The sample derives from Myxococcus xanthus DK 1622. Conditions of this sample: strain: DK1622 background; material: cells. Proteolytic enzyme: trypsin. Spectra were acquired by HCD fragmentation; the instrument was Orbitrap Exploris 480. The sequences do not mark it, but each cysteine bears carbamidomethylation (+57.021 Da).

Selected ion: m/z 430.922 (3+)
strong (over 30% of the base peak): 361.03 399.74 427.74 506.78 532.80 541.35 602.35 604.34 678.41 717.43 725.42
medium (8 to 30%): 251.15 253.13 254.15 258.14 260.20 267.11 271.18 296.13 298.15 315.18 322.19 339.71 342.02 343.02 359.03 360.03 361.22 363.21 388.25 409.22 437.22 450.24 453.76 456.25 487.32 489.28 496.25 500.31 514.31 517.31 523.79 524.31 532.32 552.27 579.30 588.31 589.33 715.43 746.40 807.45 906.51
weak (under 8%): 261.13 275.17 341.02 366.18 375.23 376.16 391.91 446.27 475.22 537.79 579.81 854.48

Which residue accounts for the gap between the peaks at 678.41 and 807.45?
Difference 129.04, in line with glutamate (E) (residue mass 129.04).

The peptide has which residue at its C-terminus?
Arginine (R)

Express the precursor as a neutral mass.
Neutral mass: 1289.744 Da; formula: (m/z − 1.00728) × 3.

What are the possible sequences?
LLSAVEHPAVVR 99%

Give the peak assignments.
258.14: internal SAV | 271.18: y5^2 | 339.71: y6^2 | 366.18: internal VEH | 453.76: y8^2 | 489.28: y9^2 | 523.79: y10-H2O^2 | 532.80: y10^2 | 541.35: y5 | 678.41: y6 | 807.45: y7
Likely co-fragmented peptide: M(+15.99)IDVLQK/2 at m/z 431.74, with 261.13: b2 | 275.17: y2 | 388.25: y3 | 475.22: b4 | 487.32: y4 | 602.35: y5 | 715.43: y6